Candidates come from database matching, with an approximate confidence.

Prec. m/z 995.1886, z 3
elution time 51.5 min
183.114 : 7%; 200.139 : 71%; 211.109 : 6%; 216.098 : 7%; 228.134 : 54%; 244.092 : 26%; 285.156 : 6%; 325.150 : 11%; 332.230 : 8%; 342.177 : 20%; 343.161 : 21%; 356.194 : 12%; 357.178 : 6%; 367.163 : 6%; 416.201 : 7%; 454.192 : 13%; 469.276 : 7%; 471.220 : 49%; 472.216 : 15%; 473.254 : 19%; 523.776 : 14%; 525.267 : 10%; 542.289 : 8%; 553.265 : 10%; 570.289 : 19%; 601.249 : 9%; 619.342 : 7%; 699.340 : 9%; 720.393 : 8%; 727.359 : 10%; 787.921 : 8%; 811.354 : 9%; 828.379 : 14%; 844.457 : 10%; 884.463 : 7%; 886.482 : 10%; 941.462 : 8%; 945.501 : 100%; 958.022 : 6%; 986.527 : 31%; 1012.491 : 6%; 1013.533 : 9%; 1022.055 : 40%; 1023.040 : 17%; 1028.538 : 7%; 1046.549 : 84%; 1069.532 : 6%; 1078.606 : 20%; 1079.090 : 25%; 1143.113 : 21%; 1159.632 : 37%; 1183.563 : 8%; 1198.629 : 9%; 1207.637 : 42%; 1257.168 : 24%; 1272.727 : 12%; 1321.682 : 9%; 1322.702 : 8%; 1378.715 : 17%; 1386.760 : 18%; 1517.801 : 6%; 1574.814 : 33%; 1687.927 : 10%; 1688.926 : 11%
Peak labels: y3 +GKK at 332.230; y6 +SAE at 619.342; y7 +T at 720.393; y9 +PQ at 945.501; y9^2 at 473.254; y10 +T at 1046.549; y10^2 at 523.776; y11 +I at 1159.632; y12 +L at 1272.727; y13 +N at 1386.760; y14 +M at 1517.801; y15 +G at 1574.814; y15^2 at 787.921; y16 +I at 1687.927; y16^2 at 844.457; y18^2 +NI at 958.022; y19^2 +G at 986.527; y20^2 +A at 1022.055; y22^2 +EI at 1143.113; y23^2 +E at 1207.637; y24^2 +V at 1257.168; y25^2 +E at 1321.682; y26^2 +N at 1378.715; b2 +NL at 228.134; b3 +N at 342.177; b4 +E at 471.220; b5 +V at 570.289; b6 +E at 699.340; b7 +E at 828.379; b8 +I at 941.462; b9 +A at 1012.491; b11 +GN at 1183.563; y10-H2O at 1028.538; y20-NH3^2 at 1013.533; y23-H2O^2 at 1198.629; b2-NH3 at 211.109; b3-NH3 at 325.150; b4-NH3 at 454.192; b5-NH3 at 553.265; b7-NH3 at 811.354; a2 at 200.139; NE-CO internal at 216.098; NE internal at 244.092; GNI internal at 285.156; NEV internal at 343.161; IAGN internal at 356.194; LNE internal at 357.178; y16 M+1 at 1688.926
Putative IDs: {"NLNEVEEIAGNIIGMNLITPQTSAEGKK": "near certain, 99%"}
Mass error: +3.6 ppm; Matched intensity: 85%; Backbone bonds with an ion: 21 of 27; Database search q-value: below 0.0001; Protein's organism: Cellulophaga lytica; Precursor neutral mass: 2982.544 Da

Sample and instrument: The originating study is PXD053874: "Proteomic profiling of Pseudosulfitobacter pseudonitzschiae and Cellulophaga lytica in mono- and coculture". Species in the dataset: Cellulophaga lytica and Pseudosulfitobacter pseudonitzschiae. Conditions of this sample: material: cells from agar colonies; medium: RMAR agar (1.2% agar). Proteins were cut into peptides with trypsin. Acquired on Orbitrap Exploris 480 with HCD.